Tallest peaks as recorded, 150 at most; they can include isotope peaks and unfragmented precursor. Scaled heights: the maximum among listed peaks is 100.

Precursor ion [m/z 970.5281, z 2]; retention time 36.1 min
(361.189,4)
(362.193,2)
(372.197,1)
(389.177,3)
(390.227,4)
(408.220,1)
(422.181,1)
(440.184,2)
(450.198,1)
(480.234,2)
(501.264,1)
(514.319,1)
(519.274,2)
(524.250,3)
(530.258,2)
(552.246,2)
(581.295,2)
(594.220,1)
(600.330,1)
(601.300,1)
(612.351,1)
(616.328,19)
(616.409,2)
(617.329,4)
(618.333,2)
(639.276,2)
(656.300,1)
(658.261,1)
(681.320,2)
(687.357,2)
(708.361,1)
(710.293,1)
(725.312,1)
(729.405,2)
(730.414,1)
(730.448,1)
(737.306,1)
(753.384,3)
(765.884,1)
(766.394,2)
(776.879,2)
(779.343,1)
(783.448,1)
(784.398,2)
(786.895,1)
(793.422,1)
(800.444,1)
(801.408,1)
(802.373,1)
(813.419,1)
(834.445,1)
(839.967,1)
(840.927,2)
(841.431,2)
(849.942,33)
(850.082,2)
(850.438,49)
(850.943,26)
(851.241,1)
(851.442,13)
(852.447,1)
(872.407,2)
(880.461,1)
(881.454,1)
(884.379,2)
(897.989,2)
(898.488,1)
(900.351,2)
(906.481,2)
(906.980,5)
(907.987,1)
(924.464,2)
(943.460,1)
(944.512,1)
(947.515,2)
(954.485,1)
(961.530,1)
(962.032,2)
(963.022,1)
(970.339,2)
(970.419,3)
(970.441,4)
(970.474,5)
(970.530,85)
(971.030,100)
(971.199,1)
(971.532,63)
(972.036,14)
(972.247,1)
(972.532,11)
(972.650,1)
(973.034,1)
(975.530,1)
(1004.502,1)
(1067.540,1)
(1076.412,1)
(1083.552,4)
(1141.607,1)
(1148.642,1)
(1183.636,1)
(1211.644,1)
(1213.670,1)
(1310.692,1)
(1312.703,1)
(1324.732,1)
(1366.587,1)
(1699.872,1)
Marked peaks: 390.23: y3 +KDK; 519.27: y4 +E; 616.33: y5 +P; 729.41: y6 +I; 800.44: y7 +A; 947.52: y8 +F; 1310.69: y11 +YSL; 765.88: y13++ +GY; 801.41: y14++ +A; 849.94: y15++ +P; 906.48: y16++ +I; 793.42: b7; 880.46: b8 +S; 1211.64: b11 +LFA; 1324.73: b12 +I; 839.97: b15++ +PEK; 501.26: y4-H2O; 840.93: y15-H2O++; 612.35: b6-H2O; 975.53: b9-H2O; 961.53: p-H2O++; 962.03: p-NH3++; 970.53: p++; 389.18: internal PAGY; 552.25: internal PAGYY; 639.28: internal PAGYYS; 617.33: y5 iso1; 618.33: y5 iso2; 730.41: y6 iso1; 841.43: y15-H2O++ iso1; 850.44: y15++ iso1; 850.94: y15++ iso2; 851.44: y15++ iso3; 971.03: p++ iso1; 971.53: p++ iso2; 972.04: p++ iso3
Top candidate: KIPAGYYSLFAIPEKDK
Estimated confidence: near certain, 99%
Runners-up: -
Mods: none
Chemical formula: C93H142N20O25
Calculated monoisotopic mass: 1939.0455 Da
Mass error: -2.0 ppm
Explained intensity: 81%
Cleavages seen: 14 of 16
Residues whose order the peaks leave open: G5-Y6, D16-K17

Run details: The sample analysed here came from Flavobacterium sp. F52. Sample details: strain: DSM2064 (UW101); material: whole cells; medium: minimal A medium with xyloglucan. The peptides result from digestion with trypsin. Data acquired on Orbitrap Fusion.